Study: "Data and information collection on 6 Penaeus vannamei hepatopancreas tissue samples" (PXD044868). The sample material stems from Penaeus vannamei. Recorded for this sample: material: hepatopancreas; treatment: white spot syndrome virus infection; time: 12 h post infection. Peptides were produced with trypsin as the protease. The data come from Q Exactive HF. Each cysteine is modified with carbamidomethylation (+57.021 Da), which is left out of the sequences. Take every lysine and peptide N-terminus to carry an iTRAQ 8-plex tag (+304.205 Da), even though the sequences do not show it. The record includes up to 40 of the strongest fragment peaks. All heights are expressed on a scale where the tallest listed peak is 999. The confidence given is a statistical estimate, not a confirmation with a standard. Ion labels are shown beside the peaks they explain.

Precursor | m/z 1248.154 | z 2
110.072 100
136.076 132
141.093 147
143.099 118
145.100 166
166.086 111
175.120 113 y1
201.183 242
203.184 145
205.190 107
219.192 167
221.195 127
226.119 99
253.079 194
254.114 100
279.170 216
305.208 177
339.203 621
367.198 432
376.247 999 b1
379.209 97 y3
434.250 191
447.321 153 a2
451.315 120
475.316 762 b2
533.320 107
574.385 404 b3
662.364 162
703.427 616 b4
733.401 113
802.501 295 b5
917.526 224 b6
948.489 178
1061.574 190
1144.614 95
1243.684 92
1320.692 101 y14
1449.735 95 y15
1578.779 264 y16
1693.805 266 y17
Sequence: AVVEVN[Deamidated]EEGSEAAAATALVFGR - 0.90
Mods: deamidation on N6
Chemical formula: C101[13C]7H175N28[15N]O38
Bond coverage: 10 of 21
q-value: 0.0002
Taxon: Penaeus vannamei
Precursor neutral mass: 2494.293 Da
Order taken from the database: G9-V19, F20-G21